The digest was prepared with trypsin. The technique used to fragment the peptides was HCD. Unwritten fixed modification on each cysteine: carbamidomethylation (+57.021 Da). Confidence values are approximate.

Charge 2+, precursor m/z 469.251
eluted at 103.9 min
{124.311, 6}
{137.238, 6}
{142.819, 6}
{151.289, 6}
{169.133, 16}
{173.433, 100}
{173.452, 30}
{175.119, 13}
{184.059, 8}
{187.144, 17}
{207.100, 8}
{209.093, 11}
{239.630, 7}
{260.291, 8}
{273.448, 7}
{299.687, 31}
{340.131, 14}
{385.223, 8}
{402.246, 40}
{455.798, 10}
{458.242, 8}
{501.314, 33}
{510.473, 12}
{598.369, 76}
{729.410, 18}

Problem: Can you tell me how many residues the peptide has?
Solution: Number of residues: 8.

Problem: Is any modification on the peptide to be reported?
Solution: Yes, the following: cyclisation to pyroglutamate on the N-terminus.

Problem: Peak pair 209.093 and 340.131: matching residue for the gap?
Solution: Between the peaks lies a gap of 131.038, matching methionine (M), for which the residue mass is 131.040.

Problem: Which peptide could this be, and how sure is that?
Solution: [Gln->pyro-Glu]-QPMPVNIR (confidence 0.99)

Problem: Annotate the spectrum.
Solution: 175.119 = y(1), 209.093 = b(2), 299.687 = y(5)^2, 340.131 = b(3), 385.223 = y(3)-NH3, 402.246 = y(3), 501.314 = y(4), 598.369 = y(5), 729.410 = y(6)

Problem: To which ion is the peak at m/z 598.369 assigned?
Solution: For m/z 598.369, the assignment is y(5): the last 5 residues (PVNIR), charge 1+.

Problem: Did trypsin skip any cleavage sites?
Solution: It has none.